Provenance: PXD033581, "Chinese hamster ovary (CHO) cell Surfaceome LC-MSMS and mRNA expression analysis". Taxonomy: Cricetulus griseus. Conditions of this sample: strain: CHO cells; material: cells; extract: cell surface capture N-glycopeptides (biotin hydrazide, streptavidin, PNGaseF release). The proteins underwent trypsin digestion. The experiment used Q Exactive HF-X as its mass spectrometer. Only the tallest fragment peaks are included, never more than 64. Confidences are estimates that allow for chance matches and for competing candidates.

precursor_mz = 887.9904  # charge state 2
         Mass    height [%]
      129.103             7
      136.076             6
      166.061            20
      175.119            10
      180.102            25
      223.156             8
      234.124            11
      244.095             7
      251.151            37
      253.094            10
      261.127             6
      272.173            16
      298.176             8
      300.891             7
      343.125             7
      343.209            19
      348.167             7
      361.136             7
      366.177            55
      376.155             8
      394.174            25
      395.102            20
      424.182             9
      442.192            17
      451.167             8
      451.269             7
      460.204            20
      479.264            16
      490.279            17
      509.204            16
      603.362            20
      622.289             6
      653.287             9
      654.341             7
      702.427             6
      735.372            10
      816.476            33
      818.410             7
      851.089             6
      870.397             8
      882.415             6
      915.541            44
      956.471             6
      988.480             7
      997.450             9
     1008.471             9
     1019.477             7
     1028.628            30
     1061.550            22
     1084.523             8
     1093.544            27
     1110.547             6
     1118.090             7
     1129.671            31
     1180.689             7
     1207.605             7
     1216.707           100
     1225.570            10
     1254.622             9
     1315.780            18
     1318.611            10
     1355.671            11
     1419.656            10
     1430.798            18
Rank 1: VGSTN[Deamidated]VSTLVNVLFAPR
Confidence: high, 99%
Modified residues: deamidation on N5; Chemical formula: C79H131N21O25; Matched intensity: 43%; Observed mass: 1773.966 Da; Order not shown by the fragments: V1-T4
Fragment annotation: 175.119 [y1], 272.173 [y2], 343.209 [y3], 490.279 [y4], 603.362 [y5], 702.427 [y6], 816.476 [y7], 915.541 [y8], 1028.628 [y9], 1129.671 [y10], 1216.707 [y11], 1315.780 [y12], 1430.798 [y13], 460.204 [b5], 442.192 [b5-H2O], 129.103 [a2], 361.136 [internal-GSTN[Deamidated]]